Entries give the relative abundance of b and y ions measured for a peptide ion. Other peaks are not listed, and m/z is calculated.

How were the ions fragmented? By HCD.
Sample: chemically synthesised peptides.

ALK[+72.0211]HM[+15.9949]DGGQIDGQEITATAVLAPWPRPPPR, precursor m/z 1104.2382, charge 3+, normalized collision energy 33
175.119=11 y1;185.128=6 b2;360.219=5 y6++;385.245=37 b3;466.277=27 y4;501.785=27 y8++;522.303=31 b4;537.304=21 y9++;593.846=7 y10++;643.380=15 y11++
669.339=11 b5;678.899=6 y12++;719.431=5 y6;729.422=10 y13++;764.941=8 y14++;784.366=12 b6;784.854=5 b14++;815.465=15 y15++;841.387=10 b7;841.396=10 b15++
872.007=11 y16++;891.920=3 b16++;936.528=9 y17++;1002.563=15 y8;1026.467=7 b9;1029.068=100 y19++;1073.600=4 y9;1086.582=42 y20++;1139.551=4 b10;1143.124=24 y21++
1186.684=8 y10;1207.153=7 y22++;1235.664=20 y23++;1254.578=10 b11;1264.174=64 y24++;1321.688=56 y25++;1395.206=22 y26++;1423.219=5 b26++;1463.735=9 y27++

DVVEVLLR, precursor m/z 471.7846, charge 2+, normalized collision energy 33
175.119=100 y1;215.103=51 b2;288.203=28 y2;401.287=22 y3;500.355=31 y4;629.398=41 y5;728.466=40 y6

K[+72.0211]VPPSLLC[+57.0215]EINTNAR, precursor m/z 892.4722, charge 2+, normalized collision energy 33
175.119=100 y1;246.156=8 y2;300.192=21 b2;575.290=14 y5;688.374=19 y6;817.416=29 y7;1290.647=12 y11

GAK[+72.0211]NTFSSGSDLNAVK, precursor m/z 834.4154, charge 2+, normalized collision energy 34
129.066=10 b2;147.113=32 y1;246.181=14 y2;317.218=19 y3;329.182=100 b3;431.261=28 y4;443.225=9 b4;544.273=8 b5;544.345=34 y5;659.372=19 y6
803.426=31 y8;890.458=40 y9;977.490=100 y10;1124.558=67 y11;1225.606=39 y12;1339.649=36 y13

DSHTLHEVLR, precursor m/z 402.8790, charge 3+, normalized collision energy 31
175.119=100 y1;203.066=8 b2;288.203=26 y2;327.190=41 y5++;340.125=11 b3;346.162=18 b6++;383.732=6 y6++;387.271=41 y3;410.683=6 b7++;434.256=9 y7++
441.173=13 b4;460.217=1 b8++;502.785=11 y8++;516.314=72 y4;554.257=1 b5;653.373=14 y5;766.457=8 y6;867.505=3 y7

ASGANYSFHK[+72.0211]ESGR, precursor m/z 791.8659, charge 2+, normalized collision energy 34
159.076=6 b2;175.119=9 y1;216.098=19 b3;232.140=9 y2;287.135=11 b4;319.172=32 y3;401.178=8 b5;448.215=28 y4;466.733=4 y7++;510.249=7 y8++
564.241=5 b6;591.781=12 y9++;632.783=2 b11++;648.331=55 y5;648.802=10 y10++;651.273=2 b7;684.321=5 y11++;704.810=3 b13++;712.831=15 y12++;756.347=11 y13++
785.390=69 y6;798.342=2 b8;932.458=48 y7;935.401=6 b9;1019.490=100 y8;1135.517=4 b10;1182.554=42 y9;1264.559=4 b11;1296.597=31 y10;1367.634=4 y11
1408.613=2 b13;1424.655=7 y12

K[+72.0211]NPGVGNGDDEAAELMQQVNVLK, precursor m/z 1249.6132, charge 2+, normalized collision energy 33
147.113=33 y1;260.197=35 y2;315.166=98 b2;359.265=21 y3;412.219=19 b3;469.241=29 b4;473.308=59 y4;568.309=26 b5;572.377=49 y5;700.435=28 y6
828.494=42 y7;959.534=45 y8;1072.618=28 y9;1092.534=100 y21++;1201.661=17 y10;1226.528=21 b12;1272.698=30 y11;1343.735=36 y12;1930.917=20 y18

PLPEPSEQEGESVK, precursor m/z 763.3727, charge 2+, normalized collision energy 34
147.113=8 y1;211.144=22 b2;246.181=2 y2;308.197=1 b3;333.213=6 y3;388.693=1 y7++;437.239=3 b4;462.256=6 y4;519.277=12 y5;545.257=49 y10++
609.778=1 y11++;648.320=9 y6;658.304=10 y12++;714.846=1 y13++;776.378=9 y7;905.421=9 y8;992.453=16 y9;1089.506=100 y10;1218.548=7 y11;1280.564=1 b12
1315.601=34 y12;1428.685=1 y13

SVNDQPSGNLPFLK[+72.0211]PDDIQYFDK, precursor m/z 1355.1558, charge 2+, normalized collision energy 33
147.113=10 y1;187.108=15 b2;262.140=11 y2;301.151=6 b3;409.208=18 y3;416.178=12 b4;544.236=4 b5;572.271=24 y4;700.330=15 y5;813.414=18 y6
899.385=4 b9;928.441=11 y7;1012.469=6 b10;1140.521=100 y9;1340.637=17 y10;1453.721=4 y11;1697.842=25 y13

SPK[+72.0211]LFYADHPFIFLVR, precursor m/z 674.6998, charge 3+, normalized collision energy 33
175.119=20 y1;185.092=14 b2;274.187=2 y2;385.208=43 b3;387.271=4 y3;446.276=10 y7++;498.292=10 b4;514.806=8 y8++;534.340=17 y4;572.319=3 y9++
607.838=5 y10++;645.361=5 b5;647.424=20 y5;689.369=15 y11++;762.904=28 y12++;794.492=21 y6;808.424=2 b6;819.446=23 y13++;891.545=100 y7;919.504=11 y14++
994.488=3 b8;1028.604=17 y8;1143.631=9 y9;1214.668=11 y10;1377.731=6 y11;1524.800=3 y12

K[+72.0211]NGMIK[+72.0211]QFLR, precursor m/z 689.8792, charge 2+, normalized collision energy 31
175.119=100 y1;288.203=14 y2;315.166=47 b2;372.188=36 b3;408.718=2 b6++;435.271=17 y3;438.769=1 y6++;503.228=22 b4;563.330=29 y4;616.312=5 b5
763.446=37 y5;876.530=35 y6;944.487=5 b7;1007.571=13 y7;1064.592=65 y8;1091.555=16 b8;1178.635=40 y9

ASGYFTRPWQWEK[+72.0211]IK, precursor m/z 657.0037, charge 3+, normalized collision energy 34
147.113=18 y1;159.076=10 b2;216.098=100 b3;260.197=8 y2;460.313=9 y3;589.356=4 y4;671.867=3 y9++;722.391=24 y10++;775.435=8 y5;795.925=50 y11++
855.407=2 b13++;877.457=10 y12++;903.493=2 y6;905.967=26 y13++;949.483=11 y14++;1089.573=2 y7;1186.625=7 y8;1194.569=2 b10

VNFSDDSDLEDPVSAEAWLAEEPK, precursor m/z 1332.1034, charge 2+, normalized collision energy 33
147.113=13 y1;214.119=71 b2;244.166=100 y2;361.187=26 b3;502.251=29 y4;573.288=58 y5;686.372=44 y6;1072.531=30 y9;1143.568=21 y10;1426.721=46 y13
1541.748=22 y14